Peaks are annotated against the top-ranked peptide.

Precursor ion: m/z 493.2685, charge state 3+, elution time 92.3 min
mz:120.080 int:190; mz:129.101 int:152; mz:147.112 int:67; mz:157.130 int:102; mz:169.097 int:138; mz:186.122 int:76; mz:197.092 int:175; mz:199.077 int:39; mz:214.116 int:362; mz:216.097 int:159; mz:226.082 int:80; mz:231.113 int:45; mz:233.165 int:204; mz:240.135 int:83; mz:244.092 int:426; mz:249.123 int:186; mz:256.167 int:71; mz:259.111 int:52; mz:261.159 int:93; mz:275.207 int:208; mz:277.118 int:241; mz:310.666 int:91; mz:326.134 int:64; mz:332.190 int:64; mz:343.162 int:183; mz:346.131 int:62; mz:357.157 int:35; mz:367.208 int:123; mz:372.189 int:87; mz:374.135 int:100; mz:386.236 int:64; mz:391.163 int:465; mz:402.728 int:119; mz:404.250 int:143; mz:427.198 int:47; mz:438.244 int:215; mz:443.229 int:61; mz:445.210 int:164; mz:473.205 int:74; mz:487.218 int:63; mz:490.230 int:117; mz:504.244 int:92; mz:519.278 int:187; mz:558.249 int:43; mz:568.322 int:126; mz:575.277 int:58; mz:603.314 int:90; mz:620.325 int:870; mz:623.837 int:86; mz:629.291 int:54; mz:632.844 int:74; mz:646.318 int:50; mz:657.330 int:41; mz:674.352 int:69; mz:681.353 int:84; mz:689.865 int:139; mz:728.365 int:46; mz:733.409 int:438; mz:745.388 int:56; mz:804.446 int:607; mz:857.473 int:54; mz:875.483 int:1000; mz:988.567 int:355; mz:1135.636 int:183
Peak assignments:
147.112 → y1
275.207 → y2
404.250 → y3
519.278 → y4
620.325 → y5
310.666 → y5^2
733.409 → y6
367.208 → y6^2
804.446 → y7
402.728 → y7^2
875.483 → y8
438.244 → y8^2
988.567 → y9
1135.636 → y10
568.322 → y10^2
632.844 → y11^2
689.865 → y12^2
214.116 → b2
343.162 → b3
490.230 → b4
603.314 → b5
674.352 → b6
745.388 → b7
129.101 → y1-18
386.236 → y3-18
857.473 → y8-18
623.837 → y11-18^2
681.353 → y12-17^2
197.092 → b2-17
326.134 → b3-17
473.205 → b4-17
657.330 → b6-17
728.365 → b7-17
186.122 → a2
216.097 → NE-28 internal
226.082 → NE-18 internal
233.165 → FI-28 internal
244.092 → NE internal
249.123 → EF-28 internal
256.167 → IAA internal
261.159 → FI internal
277.118 → EF internal
391.163 → NEF internal
504.244 → NEFI internal
120.080 → immonium F
Candidate sequences:
1) VNEFIAAITDEKK | 99%
Modified residues: none
Bond coverage: 12 of 12
Species: Heligmosomoides polygyrus
Order not fixed by the main ion series: none

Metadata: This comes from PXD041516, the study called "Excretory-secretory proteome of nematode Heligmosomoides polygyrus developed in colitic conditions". Taxon: Heligmosomoides polygyrus bakeri. Digestion enzyme: trypsin. Instrument: LTQ Orbitrap Elite.